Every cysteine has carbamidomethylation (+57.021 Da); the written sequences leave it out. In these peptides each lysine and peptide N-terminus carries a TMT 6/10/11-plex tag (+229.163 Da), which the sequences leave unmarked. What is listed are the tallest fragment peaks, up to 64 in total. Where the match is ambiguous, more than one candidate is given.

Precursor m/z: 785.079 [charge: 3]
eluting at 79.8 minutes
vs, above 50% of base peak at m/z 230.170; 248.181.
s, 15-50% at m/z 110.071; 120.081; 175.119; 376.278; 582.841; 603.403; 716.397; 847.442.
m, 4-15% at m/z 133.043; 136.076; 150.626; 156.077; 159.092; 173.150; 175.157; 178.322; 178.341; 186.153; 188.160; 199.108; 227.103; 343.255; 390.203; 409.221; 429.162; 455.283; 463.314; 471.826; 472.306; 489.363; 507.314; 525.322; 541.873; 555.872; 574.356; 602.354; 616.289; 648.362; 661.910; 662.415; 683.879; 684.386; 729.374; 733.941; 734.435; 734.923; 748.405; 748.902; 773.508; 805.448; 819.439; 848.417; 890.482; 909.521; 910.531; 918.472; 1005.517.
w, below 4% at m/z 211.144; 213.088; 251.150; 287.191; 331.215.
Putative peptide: GPAFNMASPESDFGINLK - 99%
Source protein: Neuroblast differentiation-associated protein AHNAK (AHNAK, Q09666)
Protein's organism: Homo sapiens
Residues the ladder does not order: P2-A3, P9-F13, G14-I15
Assigned peaks:
y1: 376.278
y2: 489.363
y3: 603.403
y5: 773.508
y13^2: 819.439
b1: 287.191
b3: 455.283
b4: 602.354
b5: 716.397
b6: 847.442
b7: 918.472
b8: 1005.517
a4: 574.356
a7: 890.482
int(PESD): 429.162
Imm-F: 120.081
tag ion: 230.170

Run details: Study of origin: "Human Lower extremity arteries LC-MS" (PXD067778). This sample is of Homo sapiens origin. Sample details: material: lower extremity artery. Peptides were generated by digestion with trypsin. Setup: TripleTOF 5600, HCD.